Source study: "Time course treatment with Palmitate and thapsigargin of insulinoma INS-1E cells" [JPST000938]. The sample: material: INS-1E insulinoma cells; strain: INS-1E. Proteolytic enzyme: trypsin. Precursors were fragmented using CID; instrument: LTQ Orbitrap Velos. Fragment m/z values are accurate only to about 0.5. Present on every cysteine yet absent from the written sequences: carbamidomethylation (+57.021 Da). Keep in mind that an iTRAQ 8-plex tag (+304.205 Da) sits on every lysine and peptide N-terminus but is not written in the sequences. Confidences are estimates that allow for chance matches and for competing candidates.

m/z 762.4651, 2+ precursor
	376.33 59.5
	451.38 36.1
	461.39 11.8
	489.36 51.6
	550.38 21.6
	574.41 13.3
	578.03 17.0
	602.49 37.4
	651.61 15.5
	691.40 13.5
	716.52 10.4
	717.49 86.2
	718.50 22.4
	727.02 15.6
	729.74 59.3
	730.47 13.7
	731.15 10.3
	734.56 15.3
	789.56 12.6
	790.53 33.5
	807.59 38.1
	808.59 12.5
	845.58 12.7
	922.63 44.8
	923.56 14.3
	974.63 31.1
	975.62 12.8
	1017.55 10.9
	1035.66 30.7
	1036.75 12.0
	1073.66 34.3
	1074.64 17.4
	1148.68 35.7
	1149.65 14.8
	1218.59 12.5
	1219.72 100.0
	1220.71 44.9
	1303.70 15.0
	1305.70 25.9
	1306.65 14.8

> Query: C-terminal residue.
Lysine, symbol K.

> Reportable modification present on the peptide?
Modifications to report: none.

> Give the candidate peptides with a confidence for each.
ALIDQEVK
Confidence: secure

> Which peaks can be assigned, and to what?
376.33 b(1) | 451.38 y(1) | 461.39 a(2) | 489.36 b(2) | 550.38 y(2) | 574.41 a(3) | 602.49 b(3) | 717.49 b(4) | 718.50 b(4) isotope | 789.56 y(4)-18 | 790.53 y(4)-17 | 807.59 y(4) | 808.59 y(4) isotope | 845.58 b(5) | 922.63 y(5) | 923.56 y(5) isotope | 974.63 b(6) | 975.62 b(6) isotope | 1017.55 y(6)-18 | 1035.66 y(6) | 1036.75 y(6) isotope | 1073.66 b(7) | 1074.64 b(7) isotope | 1148.68 y(7) | 1149.65 y(7) isotope

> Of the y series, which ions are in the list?
y1, y2, y4, y5, y6 and y7.

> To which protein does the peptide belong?
Acyl-protein thioesterase 1 (Lypla1, P70470, Rattus norvegicus), residues 98 to 105.